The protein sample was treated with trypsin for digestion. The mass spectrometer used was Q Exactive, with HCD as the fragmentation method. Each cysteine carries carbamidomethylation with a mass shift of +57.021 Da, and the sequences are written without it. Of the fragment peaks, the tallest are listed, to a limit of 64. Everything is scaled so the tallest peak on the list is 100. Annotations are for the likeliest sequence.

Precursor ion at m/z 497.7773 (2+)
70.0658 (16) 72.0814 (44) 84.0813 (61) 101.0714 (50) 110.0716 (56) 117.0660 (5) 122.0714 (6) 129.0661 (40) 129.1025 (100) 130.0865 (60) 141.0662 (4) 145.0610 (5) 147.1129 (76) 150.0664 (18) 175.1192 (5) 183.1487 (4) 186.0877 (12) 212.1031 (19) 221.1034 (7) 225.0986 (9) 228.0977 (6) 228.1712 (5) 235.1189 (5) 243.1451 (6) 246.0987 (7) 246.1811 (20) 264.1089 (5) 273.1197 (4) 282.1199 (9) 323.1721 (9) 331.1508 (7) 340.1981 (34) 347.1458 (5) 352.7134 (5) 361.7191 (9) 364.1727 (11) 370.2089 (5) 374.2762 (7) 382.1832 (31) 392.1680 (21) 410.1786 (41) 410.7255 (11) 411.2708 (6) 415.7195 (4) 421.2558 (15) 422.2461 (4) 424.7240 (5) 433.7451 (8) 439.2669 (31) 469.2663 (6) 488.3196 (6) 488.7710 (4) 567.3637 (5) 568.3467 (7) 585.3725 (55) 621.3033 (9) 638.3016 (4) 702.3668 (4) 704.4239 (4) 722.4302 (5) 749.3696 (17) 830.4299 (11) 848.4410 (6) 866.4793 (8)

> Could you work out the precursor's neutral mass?
993.540 Da, calculated as (m/z − 1.00728) × 2.

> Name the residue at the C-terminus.
Lysine, K.

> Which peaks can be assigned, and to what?
147.11 (y1 +K); 246.18 (y2 +V); 374.28 (y3 +K); 488.32 (y4 +N); 585.37 (y5 +P); 722.43 (y6 +H); 361.72 (y6²⁺); 866.48 (y8 +GS); 433.75 (y8²⁺); 469.27 (y9²⁺ +A); 129.07 (b2 +GA); 186.09 (b3 +G); 273.12 (b4 +S); 410.18 (b5 +H); 749.37 (b8 +PNK); 848.44 (b9 +V); 424.72 (b9²⁺); 129.10 (y1-H2O); 130.09 (y1-NH3); 228.17 (y2-H2O); 568.35 (y5-NH3); 392.17 (b5-H2O); 830.43 (b9-H2O); 415.72 (b9-H2O²⁺); 101.07 (a2); 382.18 (a5); 488.77 (parent-H2O²⁺); 117.07 (GS-CO internal); 145.06 (GS internal); 212.10 (PN internal); 225.10 (SH internal); 235.12 (HP internal); 243.15 (NK internal); 264.11 (GSH-H2O internal); 282.12 (GSH internal); 340.20 (PNK internal); 439.27 (PNKV internal); 70.07 (imm P); 72.08 (imm V); 84.08 (imm K-NH3); 110.07 (imm H)

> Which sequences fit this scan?
* GAGSHPNKVK - secure, 99%

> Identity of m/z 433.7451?
m/z 433.7451 is due to y8²⁺, that is, the last 8 residues (GSHPNKVK), charge 2+.